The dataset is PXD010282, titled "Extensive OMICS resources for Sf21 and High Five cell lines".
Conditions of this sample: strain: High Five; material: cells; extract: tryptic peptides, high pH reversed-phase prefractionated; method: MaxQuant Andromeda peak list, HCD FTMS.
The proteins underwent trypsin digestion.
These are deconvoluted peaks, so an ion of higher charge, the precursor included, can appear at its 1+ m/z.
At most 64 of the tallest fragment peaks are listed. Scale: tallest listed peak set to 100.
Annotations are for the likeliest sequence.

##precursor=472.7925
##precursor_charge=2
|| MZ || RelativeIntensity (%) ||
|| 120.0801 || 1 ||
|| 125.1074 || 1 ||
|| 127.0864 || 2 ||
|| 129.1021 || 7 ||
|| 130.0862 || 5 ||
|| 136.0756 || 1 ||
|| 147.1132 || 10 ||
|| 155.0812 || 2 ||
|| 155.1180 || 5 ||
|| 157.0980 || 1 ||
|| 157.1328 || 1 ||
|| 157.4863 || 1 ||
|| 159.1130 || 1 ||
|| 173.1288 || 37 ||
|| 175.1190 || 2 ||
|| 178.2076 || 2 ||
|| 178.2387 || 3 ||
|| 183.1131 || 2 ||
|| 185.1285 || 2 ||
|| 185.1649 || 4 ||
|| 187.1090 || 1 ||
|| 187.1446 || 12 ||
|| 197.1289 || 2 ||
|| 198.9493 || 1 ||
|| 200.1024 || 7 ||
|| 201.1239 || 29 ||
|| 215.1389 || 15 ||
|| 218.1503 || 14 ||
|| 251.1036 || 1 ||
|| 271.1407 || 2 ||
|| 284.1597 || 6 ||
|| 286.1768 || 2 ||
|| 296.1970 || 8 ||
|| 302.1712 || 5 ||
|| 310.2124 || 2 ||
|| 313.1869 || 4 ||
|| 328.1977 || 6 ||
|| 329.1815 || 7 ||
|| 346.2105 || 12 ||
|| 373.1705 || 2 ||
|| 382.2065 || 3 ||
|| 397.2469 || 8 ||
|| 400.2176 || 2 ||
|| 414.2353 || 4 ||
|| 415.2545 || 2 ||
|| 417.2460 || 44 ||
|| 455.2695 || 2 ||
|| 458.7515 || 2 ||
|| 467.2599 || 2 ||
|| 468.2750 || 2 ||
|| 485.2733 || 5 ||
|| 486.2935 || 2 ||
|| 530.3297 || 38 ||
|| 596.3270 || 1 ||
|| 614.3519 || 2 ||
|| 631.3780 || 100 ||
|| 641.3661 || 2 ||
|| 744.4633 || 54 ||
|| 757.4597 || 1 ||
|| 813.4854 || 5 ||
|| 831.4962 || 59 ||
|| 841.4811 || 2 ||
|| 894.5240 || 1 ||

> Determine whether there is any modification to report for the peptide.
No, there is none to report.

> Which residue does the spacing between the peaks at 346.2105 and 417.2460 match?
Between the peaks lies a gap of 71.0355, matching alanine (A), for which the residue mass is 71.0371.

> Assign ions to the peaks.
147.1132 y1 +K | 218.1503 y2 +A | 346.2105 y3 +Q | 417.2460 y4 +A | 530.3297 y5 +I | 631.3780 y6 +T | 744.4633 y7 +I | 831.4962 y8 +S | 201.1239 b2 +LS | 415.2545 b4 +IT | 129.1021 y1-H2O | 130.0862 y1-NH3 | 328.1977 y3-H2O | 329.1815 y3-NH3 | 400.2176 y4-NH3 | 614.3519 y6-NH3 | 813.4854 y8-H2O | 183.1131 b2-H2O | 296.1970 b3-H2O | 397.2469 b4-H2O | 173.1288 a2 | 157.1328 int IA-CO | 185.1285 int IA | 187.1446 int IT-CO | 197.1289 int IT-H2O | 200.1024 int AQ | 215.1389 int IT | 271.1407 int AQA | 284.1597 int SIT-H2O | 286.1768 int TIA | 302.1712 int SIT | 313.1869 int IAQ | 414.2353 int TIAQ

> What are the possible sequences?
LSITIAQAK
Est. probability: 99%

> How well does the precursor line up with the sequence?
Error +0.2 ppm vs. calculated m/z 472.7924.

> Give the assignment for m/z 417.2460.
mz=417.2460; ion=y4; description=the last 4 residues (AQAK), charge 1+